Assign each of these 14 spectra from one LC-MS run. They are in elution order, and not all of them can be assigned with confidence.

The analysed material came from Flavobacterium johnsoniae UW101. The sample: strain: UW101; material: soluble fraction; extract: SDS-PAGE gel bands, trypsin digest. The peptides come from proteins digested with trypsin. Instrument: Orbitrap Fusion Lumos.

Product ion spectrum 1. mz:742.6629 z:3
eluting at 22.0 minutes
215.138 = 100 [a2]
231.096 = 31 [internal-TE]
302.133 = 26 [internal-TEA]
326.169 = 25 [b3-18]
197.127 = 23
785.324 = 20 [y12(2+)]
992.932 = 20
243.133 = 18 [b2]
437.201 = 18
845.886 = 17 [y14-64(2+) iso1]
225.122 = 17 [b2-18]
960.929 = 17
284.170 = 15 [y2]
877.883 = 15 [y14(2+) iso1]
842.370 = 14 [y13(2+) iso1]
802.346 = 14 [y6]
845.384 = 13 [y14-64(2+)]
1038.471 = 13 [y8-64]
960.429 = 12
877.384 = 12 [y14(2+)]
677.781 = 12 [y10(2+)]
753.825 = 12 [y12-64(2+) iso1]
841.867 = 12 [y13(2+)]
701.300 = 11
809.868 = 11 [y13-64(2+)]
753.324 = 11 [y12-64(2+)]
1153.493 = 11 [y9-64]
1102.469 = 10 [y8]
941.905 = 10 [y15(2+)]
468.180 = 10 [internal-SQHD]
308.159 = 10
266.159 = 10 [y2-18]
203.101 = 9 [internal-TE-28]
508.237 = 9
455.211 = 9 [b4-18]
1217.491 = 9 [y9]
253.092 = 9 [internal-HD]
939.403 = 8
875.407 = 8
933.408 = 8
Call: ELTEALSQHDFH(ox)EQNM(ox)HK 45%
Measured neutral mass: 2224.967 Da

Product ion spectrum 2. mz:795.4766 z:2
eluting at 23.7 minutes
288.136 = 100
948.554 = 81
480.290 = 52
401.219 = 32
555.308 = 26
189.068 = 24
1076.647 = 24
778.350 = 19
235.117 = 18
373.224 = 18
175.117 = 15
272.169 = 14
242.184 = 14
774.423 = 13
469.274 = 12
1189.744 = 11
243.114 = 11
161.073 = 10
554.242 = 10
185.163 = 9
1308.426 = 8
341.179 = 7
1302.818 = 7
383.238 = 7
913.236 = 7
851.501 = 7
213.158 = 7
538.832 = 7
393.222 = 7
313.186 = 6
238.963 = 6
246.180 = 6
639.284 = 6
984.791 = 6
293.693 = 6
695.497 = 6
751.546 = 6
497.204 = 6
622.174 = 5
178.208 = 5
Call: not identified
Measured neutral mass: 1588.939 Da

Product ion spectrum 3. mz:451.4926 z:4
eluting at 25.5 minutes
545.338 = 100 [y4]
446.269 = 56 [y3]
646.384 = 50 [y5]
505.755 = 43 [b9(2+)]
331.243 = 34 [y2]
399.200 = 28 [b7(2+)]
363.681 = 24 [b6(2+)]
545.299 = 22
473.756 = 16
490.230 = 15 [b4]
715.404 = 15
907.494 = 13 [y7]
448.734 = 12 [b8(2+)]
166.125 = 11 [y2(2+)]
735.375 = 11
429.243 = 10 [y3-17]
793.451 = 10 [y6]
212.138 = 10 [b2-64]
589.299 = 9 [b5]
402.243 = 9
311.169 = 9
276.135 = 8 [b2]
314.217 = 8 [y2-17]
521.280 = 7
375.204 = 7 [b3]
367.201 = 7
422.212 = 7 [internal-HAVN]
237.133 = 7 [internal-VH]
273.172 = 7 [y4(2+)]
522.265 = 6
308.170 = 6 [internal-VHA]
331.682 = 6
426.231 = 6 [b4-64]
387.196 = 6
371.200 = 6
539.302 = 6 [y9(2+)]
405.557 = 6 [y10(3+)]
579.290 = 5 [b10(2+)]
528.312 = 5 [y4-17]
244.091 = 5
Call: M(ox)KVDVHAVNFTVDR(me2)K 85%
Calculated monoisotopic mass: 1801.9509 Da
Backbone bonds with an ion: 12 of 14
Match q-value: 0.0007
Measured neutral mass: 1801.941 Da
Order not shown by the fragments: M1-K2, R14-K15

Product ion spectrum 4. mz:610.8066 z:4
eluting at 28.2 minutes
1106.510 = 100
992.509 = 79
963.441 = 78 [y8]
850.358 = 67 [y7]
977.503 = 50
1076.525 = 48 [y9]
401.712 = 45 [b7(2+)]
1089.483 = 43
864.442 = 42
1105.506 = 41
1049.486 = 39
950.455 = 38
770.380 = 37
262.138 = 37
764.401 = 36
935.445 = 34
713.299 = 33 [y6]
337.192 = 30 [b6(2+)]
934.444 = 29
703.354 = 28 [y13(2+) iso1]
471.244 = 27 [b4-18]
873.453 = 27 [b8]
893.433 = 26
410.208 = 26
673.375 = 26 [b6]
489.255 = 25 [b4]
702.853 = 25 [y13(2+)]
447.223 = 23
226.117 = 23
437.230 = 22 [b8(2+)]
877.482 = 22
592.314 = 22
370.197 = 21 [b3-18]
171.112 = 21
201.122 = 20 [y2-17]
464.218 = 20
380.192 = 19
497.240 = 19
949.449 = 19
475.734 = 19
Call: HIHTLAEAYGATVILHTD(-h2o)HC(cam)AK 25%; else HIHTLAEAYGATVILHT(-h2o)DHC(cam)AK 15%
Localization is not certain.
Measured neutral mass: 2439.197 Da

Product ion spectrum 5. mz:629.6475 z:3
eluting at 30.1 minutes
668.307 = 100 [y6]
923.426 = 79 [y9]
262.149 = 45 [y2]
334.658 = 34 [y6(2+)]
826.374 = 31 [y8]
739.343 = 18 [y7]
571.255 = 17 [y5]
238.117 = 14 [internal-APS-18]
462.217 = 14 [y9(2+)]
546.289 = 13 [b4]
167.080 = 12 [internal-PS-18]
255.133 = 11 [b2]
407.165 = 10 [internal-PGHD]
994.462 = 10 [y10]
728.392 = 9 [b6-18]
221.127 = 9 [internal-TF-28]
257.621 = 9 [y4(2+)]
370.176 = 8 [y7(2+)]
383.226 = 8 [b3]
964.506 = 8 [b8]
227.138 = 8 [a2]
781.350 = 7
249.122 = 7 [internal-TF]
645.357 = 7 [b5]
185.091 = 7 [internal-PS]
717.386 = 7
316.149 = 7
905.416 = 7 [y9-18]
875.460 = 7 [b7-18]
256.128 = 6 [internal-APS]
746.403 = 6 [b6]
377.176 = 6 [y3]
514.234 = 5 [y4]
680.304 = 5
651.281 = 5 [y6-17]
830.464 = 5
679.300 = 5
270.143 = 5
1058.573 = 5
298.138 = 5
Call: (+26)-IDKYVTFAPSAPGHDSR 90%
Calculated monoisotopic mass: 1885.9323 Da
Backbone bonds with an ion: 14 of 16
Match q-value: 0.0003
Measured neutral mass: 1885.921 Da
Order not shown by the fragments: I1-D2, S16-R17

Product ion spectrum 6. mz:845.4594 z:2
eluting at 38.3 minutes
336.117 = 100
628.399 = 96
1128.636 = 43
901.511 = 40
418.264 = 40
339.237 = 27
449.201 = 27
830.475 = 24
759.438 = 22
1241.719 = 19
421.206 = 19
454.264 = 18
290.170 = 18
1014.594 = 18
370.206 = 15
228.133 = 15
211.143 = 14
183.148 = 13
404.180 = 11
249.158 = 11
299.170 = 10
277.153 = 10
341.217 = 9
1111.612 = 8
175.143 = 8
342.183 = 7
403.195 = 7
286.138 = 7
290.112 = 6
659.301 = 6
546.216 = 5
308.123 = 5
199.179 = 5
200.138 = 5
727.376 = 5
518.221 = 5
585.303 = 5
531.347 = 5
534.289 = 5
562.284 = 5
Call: unassigned
Measured neutral mass: 1688.904 Da

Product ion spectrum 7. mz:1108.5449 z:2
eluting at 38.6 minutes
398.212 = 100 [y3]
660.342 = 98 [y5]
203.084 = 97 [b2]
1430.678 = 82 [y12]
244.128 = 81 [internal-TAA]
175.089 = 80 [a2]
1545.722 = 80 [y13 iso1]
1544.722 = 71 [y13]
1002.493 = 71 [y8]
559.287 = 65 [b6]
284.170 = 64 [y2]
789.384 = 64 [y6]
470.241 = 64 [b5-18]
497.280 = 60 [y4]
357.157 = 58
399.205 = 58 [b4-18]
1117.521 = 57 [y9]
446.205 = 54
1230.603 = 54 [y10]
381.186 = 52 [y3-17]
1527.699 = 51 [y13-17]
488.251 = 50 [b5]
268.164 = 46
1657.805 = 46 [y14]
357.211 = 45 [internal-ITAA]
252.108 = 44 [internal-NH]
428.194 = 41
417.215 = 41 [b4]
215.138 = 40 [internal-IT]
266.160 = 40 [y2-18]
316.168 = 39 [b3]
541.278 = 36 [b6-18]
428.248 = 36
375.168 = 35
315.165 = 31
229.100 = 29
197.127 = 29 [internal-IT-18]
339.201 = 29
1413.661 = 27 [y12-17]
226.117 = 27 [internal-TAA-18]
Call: AMITAALNGE(me)LDNVEYVNHK 90%
Calculated monoisotopic mass: 2215.0943 Da
Backbone bonds with an ion: 15 of 19
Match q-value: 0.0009
Measured neutral mass: 2215.075 Da
Order not shown by the fragments: A1-M2, G9-E10, N13-V14, H19-K20

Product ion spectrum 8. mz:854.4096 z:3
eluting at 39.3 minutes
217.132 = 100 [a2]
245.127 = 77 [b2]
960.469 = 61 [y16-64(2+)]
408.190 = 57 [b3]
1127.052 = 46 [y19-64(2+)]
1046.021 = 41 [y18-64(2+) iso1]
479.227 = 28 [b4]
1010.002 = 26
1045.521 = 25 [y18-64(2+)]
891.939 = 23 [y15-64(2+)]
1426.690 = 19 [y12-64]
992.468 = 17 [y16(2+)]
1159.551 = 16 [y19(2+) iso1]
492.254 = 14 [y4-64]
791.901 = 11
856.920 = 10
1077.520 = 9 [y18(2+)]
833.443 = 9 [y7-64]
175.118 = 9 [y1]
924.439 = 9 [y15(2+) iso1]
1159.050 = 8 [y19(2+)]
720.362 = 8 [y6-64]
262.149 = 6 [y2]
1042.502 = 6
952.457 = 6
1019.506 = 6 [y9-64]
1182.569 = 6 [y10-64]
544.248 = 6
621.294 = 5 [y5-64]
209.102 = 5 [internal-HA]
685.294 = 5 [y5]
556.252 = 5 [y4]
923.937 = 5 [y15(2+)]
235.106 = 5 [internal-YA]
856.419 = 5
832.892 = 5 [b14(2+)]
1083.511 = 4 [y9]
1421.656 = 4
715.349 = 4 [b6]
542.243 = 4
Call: (+26)-AFYAVHAERPFYGELVEFM(ox)SR 85%
Calculated monoisotopic mass: 2560.2209 Da
Backbone bonds with an ion: 11 of 20
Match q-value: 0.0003
Measured neutral mass: 2560.207 Da
Order not shown by the fragments: A1-F2, A7-Y12, G13-E14, L15-V16, F18-M19

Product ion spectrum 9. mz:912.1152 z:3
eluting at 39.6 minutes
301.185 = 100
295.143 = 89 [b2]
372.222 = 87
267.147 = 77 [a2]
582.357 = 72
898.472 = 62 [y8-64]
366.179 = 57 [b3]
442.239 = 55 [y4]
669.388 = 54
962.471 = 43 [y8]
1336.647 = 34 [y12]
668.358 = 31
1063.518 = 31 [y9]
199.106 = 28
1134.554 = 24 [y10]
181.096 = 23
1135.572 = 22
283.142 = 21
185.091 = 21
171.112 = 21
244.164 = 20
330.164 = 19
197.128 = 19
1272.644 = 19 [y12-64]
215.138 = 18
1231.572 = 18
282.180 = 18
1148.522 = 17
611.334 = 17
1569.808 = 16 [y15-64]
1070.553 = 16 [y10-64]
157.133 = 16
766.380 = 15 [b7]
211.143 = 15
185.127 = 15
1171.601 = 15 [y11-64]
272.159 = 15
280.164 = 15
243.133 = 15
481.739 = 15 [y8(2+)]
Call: FFALEGTFTSPTVTTATP(ox)FM(ox)IHTGK 35%
Measured neutral mass: 2733.324 Da

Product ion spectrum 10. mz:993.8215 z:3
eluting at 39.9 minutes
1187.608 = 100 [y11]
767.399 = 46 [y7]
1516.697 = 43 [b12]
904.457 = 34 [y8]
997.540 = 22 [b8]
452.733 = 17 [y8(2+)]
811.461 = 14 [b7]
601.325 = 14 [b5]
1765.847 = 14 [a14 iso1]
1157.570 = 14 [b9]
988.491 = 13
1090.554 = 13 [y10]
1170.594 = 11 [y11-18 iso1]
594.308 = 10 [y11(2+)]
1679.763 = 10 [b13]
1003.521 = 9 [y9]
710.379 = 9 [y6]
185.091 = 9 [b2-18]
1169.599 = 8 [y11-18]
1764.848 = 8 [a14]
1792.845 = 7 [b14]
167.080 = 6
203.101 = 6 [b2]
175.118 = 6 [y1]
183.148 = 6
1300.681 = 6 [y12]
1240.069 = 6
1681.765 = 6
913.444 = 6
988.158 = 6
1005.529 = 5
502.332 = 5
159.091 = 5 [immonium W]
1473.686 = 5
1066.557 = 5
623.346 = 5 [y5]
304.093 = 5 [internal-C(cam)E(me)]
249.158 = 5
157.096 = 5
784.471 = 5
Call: TTEIRPIWC(cam)E(me)TDYLPSVHGSSLFTR 80%; else TTEIRPIWC(cam)ETD(me)YLPSVHGSSLFTR 5%
Localization is not certain.
Measured neutral mass: 2978.443 Da

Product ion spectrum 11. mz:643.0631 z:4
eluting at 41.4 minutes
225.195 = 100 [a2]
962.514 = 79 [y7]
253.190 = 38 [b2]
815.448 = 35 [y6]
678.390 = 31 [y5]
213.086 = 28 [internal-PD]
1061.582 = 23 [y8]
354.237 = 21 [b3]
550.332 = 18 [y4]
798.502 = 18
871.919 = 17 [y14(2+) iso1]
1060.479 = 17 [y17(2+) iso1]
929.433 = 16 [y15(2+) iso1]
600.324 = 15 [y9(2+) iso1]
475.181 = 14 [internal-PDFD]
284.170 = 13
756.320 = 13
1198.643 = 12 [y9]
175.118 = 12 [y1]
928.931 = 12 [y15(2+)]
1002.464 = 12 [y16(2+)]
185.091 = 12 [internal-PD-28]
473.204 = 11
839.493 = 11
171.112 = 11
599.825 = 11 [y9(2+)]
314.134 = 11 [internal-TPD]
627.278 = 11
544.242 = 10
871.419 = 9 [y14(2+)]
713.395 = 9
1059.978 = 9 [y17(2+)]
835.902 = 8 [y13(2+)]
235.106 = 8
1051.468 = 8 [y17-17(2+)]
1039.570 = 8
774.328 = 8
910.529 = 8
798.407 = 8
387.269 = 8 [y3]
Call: (+26)-IITPDFDANENDHVFHQYVLR 80%
Measured neutral mass: 2568.223 Da

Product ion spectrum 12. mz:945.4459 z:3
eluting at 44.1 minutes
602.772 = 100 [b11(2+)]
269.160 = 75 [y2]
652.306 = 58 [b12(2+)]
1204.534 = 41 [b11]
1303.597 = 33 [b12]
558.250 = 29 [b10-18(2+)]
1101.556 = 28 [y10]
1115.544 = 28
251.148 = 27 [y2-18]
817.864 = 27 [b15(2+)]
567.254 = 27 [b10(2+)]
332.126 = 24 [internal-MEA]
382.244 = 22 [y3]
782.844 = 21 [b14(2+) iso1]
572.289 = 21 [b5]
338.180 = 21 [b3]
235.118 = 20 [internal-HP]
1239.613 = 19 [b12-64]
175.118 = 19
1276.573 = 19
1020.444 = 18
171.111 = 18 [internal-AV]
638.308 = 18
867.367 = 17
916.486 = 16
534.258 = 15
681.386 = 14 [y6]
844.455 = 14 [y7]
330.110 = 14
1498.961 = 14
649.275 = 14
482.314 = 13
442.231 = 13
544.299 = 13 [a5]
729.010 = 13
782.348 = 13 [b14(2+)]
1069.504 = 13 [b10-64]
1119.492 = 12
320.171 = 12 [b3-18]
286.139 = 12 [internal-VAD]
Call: SIHPHPTM(ox)SEAVMEAVADAYGE(me)VIHL 35%
Measured neutral mass: 2833.316 Da

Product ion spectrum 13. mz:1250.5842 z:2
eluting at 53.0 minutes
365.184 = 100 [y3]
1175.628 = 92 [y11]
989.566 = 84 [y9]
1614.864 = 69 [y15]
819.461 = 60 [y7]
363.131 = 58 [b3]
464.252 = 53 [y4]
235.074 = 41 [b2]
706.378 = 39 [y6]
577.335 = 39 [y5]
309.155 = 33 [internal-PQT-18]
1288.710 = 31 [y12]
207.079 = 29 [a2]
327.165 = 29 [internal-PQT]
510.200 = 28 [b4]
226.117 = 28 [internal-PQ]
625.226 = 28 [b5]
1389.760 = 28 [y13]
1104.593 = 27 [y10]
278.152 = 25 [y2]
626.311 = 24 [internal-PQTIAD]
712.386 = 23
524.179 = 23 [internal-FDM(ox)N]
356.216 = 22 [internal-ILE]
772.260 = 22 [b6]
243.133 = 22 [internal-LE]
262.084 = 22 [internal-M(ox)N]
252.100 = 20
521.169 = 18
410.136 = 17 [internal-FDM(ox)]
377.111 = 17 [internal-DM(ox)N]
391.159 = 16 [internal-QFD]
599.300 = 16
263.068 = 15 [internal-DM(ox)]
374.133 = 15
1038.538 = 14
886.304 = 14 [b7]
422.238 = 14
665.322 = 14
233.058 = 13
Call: M(diox)AQFDM(ox)NPQTIADGILELVSMK 90%
Calculated monoisotopic mass: 2499.1695 Da
Backbone bonds with an ion: 17 of 21
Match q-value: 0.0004
Measured neutral mass: 2499.154 Da
Order not shown by the fragments: M1-A2, P8-Q9, G14-I15, M21-K22

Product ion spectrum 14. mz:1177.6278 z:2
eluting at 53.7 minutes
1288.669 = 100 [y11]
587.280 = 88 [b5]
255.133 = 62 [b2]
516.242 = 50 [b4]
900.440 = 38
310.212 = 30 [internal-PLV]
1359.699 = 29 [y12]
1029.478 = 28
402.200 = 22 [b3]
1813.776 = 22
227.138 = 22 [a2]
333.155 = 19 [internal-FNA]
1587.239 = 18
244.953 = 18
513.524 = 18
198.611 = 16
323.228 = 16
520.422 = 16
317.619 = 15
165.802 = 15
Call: (+26)-VEFNAPLVVAPPTYNIVDELK 40%
Measured neutral mass: 2353.241 Da